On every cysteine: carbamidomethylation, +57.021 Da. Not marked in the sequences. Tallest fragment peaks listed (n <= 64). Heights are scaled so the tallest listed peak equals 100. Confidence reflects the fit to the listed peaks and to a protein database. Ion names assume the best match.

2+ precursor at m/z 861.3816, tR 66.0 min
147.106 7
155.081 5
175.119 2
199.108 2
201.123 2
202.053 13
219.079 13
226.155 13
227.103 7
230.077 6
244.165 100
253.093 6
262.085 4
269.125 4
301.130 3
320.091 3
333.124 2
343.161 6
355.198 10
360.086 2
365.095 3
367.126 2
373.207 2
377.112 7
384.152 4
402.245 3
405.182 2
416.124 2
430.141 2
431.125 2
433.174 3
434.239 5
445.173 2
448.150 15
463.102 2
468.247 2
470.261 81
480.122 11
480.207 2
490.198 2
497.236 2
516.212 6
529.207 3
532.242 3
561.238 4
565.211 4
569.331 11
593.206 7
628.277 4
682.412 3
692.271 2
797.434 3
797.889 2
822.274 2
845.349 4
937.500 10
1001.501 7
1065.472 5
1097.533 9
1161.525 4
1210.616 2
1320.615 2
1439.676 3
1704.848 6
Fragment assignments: {"244.165": "y_2", "373.207": "y_3", "470.261": "y_4", "569.331": "y_5", "682.412": "y_6", "797.434": "y_7", "1001.501": "y_9", "1161.525": "y_10", "219.079": "b_2", "333.124": "b_3", "448.150": "b_4", "561.238": "b_5", "226.155": "y_2-H2O", "355.198": "y_3-H2O", "937.500": "y_9-CH4SO", "1097.533": "y_10-CH4SO", "1210.616": "y_11-CH4SO", "1439.676": "y_13-CH4SO", "155.081": "b_2-CH4SO", "269.125": "b_3-CH4SO", "384.152": "b_4-CH4SO", "430.141": "b_4-H2O", "431.125": "b_4-NH3", "497.236": "b_5-CH4SO", "199.108": "internal PE-CO", "227.103": "internal PE", "230.077": "internal ND", "262.085": "internal M[+15.9949]N", "320.091": "internal GM[+15.9949]D", "343.161": "internal NDL", "365.095": "internal CGM[+15.9949]", "377.112": "internal M[+15.9949]ND", "433.174": "internal GM[+15.9949]DL", "480.122": "internal CGM[+15.9949]D", "490.198": "internal M[+15.9949]NDL"}
Putative IDs:
* AM[+15.9949]NDLCGM[+15.9949]DLVPEPK	99%
Modifications: oxidation on M2 and oxidation on M8
Chemical formula: C70H116N18O26S3
Error: +0.9 ppm
Explained intensity: 77%
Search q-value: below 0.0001
Order not fixed by the main ion series: A1-M2, G7-M8, P14-K15

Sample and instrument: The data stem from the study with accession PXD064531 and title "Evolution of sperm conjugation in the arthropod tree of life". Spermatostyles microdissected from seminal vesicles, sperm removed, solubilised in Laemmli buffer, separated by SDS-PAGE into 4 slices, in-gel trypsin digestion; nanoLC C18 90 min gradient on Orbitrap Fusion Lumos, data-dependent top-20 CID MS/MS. The sample: organism: Cuerna striata; material: spermatostyles (pooled from several males); extract: SDS-PAGE gel slice, in-gel tryptic digest; fraction: gel slice 4. Digestion protease: trypsin. Note that the instrument was Orbitrap Fusion Lumos.